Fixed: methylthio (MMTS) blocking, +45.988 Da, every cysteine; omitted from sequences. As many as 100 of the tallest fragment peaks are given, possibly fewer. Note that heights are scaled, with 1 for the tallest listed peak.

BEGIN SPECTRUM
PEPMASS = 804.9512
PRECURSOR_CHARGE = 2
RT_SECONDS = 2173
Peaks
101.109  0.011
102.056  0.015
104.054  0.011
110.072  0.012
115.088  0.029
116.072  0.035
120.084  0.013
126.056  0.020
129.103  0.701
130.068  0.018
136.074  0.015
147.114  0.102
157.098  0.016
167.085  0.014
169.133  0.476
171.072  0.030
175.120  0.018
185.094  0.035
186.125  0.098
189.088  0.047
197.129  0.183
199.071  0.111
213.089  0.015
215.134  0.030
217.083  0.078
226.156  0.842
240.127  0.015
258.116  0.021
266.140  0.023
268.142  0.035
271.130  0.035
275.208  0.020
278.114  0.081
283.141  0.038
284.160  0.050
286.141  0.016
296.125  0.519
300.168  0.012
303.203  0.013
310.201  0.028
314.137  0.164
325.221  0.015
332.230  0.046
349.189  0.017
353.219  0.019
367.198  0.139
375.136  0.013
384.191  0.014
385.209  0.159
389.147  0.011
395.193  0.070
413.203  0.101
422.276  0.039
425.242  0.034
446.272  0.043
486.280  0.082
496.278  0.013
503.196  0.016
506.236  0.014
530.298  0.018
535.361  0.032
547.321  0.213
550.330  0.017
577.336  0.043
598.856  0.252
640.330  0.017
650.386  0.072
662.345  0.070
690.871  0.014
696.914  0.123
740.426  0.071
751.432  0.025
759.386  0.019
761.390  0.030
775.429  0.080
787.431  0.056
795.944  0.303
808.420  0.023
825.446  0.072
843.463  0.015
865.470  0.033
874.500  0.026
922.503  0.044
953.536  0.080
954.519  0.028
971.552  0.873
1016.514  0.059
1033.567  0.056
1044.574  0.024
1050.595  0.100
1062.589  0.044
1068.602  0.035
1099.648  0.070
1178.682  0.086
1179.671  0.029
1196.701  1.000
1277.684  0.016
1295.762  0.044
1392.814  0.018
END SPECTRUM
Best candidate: ESPVPKPVLDTNGKK
Confidence: 0.99
Alternatives: nothing close
Mods: none
Theoretical neutral mass: 1607.8883 Da
Share of listed intensity explained: 84%
Bond coverage: 14 of 14
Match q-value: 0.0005
Observed mass: 1607.888 Da
Interpreted peaks:
* 101.11 = K immonium
* 102.06 = a1
* 129.10 = y1-H2O
* 147.11 = y1
* 157.10 = SP-CO internal
* 169.13 = PV-CO internal
* 185.09 = SP internal
* 186.13 = GK internal
* 189.09 = a2
* 197.13 = PV internal
* 199.07 = b2-H2O
* 217.08 = b2
* 226.16 = PK internal
* 275.21 = y2
* 284.16 = SPV internal
* 286.14 = a3
* 296.13 = b3-H2O
* 300.17 = NGK internal
* 314.14 = b3
* 332.23 = y3
* 385.21 = a4
* 395.19 = b4-H2O
* 413.20 = b4
* 422.28 = PVPK internal
* 425.24 = PVLD internal
* 446.27 = y4
* 486.28 = y9^2+
* 530.30 = y5-NH3
* 535.36 = PKPVL internal
* 547.32 = y5
* 550.33 = y10^2+
* 598.86 = y11^2+
* 640.33 = PVLDTN internal
* 650.39 = PKPVLD internal
* 662.35 = y6
* 696.91 = y13^2+
* 740.43 = y14^2+
* 775.43 = y7
* 795.94 = precursor-H2O^2+
* 874.50 = y8
* 953.54 = y9-H2O
* 954.52 = y9-NH3
* 971.55 = y9
* 1044.57 = b10-H2O
* 1062.59 = b10
* 1099.65 = y10
* 1178.68 = y11-H2O
* 1179.67 = y11-NH3
* 1196.70 = y11
* 1277.68 = b12
* 1295.76 = y12
* 1392.81 = y13

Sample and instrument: The sample was obtained from Solanum tuberosum. Experimental condition: material: tuber tissue. Protein digestion was performed with trypsin. The spectra were recorded on Q Exactive.